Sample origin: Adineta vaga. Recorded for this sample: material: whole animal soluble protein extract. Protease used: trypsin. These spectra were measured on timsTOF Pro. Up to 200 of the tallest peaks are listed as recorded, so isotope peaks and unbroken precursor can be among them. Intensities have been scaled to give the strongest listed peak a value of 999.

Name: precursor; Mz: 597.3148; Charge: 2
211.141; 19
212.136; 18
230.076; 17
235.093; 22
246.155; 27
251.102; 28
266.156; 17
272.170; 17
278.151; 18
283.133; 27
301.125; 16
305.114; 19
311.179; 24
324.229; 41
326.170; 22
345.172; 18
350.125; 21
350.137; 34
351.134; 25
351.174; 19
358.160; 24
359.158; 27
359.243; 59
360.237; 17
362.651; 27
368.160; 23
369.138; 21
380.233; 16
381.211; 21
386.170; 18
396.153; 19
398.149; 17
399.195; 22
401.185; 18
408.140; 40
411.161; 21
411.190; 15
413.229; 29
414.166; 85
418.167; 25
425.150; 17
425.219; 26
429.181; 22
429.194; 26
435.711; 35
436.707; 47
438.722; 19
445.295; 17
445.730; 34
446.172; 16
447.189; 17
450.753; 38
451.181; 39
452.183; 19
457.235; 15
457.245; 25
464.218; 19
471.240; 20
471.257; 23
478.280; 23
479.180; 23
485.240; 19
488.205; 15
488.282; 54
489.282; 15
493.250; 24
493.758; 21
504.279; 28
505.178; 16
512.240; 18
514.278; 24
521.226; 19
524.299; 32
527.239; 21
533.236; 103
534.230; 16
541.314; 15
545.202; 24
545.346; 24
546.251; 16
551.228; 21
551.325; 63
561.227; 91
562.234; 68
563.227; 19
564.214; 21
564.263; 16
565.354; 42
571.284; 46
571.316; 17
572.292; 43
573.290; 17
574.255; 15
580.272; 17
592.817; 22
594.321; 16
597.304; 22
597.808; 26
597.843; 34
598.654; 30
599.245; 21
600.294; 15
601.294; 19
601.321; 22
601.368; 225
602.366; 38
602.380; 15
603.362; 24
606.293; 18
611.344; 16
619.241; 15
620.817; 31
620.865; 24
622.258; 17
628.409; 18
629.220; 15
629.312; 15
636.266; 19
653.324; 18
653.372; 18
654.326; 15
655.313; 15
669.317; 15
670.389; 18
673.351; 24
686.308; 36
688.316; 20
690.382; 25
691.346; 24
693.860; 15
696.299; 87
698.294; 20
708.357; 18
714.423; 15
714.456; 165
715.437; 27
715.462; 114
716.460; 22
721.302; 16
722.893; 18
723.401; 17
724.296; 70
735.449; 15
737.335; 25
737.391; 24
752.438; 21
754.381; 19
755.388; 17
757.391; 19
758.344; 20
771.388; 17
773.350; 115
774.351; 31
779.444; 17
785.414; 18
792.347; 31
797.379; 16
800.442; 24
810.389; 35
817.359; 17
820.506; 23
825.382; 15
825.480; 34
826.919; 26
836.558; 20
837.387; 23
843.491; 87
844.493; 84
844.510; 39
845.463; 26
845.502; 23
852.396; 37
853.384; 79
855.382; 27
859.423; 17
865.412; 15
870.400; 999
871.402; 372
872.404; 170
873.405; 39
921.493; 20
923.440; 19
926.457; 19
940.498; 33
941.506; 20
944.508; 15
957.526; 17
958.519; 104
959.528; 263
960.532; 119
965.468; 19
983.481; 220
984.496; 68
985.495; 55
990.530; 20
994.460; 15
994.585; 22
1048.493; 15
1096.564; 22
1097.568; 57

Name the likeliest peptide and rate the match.
PIIPSDNFYK [0.98]

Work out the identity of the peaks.
211.141 b2; 324.229 b3; 435.711 y7 2+; 457.245 y3; 561.227 int(PSDNF); 562.234 int(PSDNF) M+1; 571.284 y4; 686.308 y5; 724.296 int(PSDNFY); 737.391 b7; 773.350 y6; 774.351 y6 M+1; 852.396 y7-H2O; 853.384 y7-NH3; 870.400 y7; 871.402 y7 M+1; 872.404 y7 M+2; 873.405 y7 M+3; 965.468 y8-H2O; 983.481 y8; 1096.564 y9
Looks chimeric with: AYDELIELAR, charge 2, m/z 596.81; its peaks: 246.155 y2; 350.137 b3; 359.243 y3; 479.180 b4; 488.282 y4; 601.368 y5; 714.456 y6; 843.491 y7; 958.519 y8